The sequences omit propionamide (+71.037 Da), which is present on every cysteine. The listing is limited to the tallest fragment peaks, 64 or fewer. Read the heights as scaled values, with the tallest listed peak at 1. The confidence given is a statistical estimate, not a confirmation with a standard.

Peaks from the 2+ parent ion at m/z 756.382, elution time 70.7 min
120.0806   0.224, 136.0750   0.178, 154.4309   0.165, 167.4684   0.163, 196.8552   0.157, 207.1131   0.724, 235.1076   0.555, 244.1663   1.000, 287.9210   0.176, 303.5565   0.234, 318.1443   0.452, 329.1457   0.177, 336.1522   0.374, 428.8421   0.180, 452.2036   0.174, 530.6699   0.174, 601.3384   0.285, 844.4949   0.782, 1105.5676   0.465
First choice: SFTASCPVSAFVPK
Estimated confidence: 0.90
Close rivals: none found
Modified residues: only the fixed ones | Molecular formula: C69H106N16O20S | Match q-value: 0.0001 | Stretches of unproven order: S1-F2, S5-C6, P7-V12, P13-K14
Marked peaks: 244.17 is y2 | 844.49 is y8 | 1105.57 is y10 | 235.11 is b2 | 336.15 is b3 | 318.14 is b3-H2O | 207.11 is a2 | 601.34 is internal PVSAFV | 120.08 is imm(F)

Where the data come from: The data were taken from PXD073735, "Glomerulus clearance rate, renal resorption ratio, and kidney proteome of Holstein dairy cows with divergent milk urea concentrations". The sample under study is from Bos taurus. Conditions of this sample: strain: German Holstein; material: kidney cortex and medulla; medium: total mixed ration, 15% crude protein. Proteins were digested with trypsin. Instrument used: Q Exactive HF.